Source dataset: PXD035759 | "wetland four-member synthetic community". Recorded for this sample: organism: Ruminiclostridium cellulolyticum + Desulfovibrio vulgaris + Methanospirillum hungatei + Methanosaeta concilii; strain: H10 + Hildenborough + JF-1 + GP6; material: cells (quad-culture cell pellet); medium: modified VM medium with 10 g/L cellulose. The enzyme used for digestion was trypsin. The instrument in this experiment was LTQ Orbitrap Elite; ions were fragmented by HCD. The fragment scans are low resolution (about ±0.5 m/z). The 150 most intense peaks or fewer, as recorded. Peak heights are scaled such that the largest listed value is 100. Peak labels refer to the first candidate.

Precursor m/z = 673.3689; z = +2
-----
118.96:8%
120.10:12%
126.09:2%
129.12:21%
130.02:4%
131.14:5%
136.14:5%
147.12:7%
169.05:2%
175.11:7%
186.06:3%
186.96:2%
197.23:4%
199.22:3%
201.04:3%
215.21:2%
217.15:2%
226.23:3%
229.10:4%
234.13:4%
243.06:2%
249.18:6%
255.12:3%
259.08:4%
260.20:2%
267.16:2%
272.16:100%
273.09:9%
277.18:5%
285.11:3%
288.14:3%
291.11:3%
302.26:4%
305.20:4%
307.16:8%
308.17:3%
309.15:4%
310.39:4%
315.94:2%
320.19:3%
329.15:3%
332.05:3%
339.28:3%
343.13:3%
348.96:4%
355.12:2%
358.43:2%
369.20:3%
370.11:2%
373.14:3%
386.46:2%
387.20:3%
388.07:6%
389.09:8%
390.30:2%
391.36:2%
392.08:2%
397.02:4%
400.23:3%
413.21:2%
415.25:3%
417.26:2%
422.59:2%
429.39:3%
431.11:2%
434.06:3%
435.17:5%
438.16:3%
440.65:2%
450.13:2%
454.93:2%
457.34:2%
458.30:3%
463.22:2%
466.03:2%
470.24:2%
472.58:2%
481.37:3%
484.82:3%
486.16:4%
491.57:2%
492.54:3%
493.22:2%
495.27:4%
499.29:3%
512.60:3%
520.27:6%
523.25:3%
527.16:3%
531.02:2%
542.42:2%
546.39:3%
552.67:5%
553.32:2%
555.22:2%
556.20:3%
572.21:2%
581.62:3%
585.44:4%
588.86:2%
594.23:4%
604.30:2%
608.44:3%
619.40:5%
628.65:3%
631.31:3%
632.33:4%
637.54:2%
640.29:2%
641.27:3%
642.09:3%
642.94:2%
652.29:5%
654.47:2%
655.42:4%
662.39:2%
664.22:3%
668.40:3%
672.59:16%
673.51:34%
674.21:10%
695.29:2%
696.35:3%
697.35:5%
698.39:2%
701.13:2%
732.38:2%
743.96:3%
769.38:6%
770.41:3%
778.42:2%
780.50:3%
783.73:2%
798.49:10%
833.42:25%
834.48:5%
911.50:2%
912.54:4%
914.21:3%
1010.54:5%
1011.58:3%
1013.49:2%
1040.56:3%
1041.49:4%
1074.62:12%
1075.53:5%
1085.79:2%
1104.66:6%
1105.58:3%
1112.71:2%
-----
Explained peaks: y1 +R at 175.11, y2 +P at 272.16, y3 +D at 387.20, y5 +VV at 585.44, y6 +F at 732.38, y10 at 1104.66, b3 +KLP at 339.28, b10 at 1074.62, imm(F) at 120.10, b10 13C at 1075.53, y10 13C at 1105.58
Top hit: KLPGAM(ox)FVVDPR
Probability correct: 99%
PTMs: oxidation on M6
Mass error: +0.6 ppm
Bond coverage: 7 of 11
Measured neutral mass: 1344.723 Da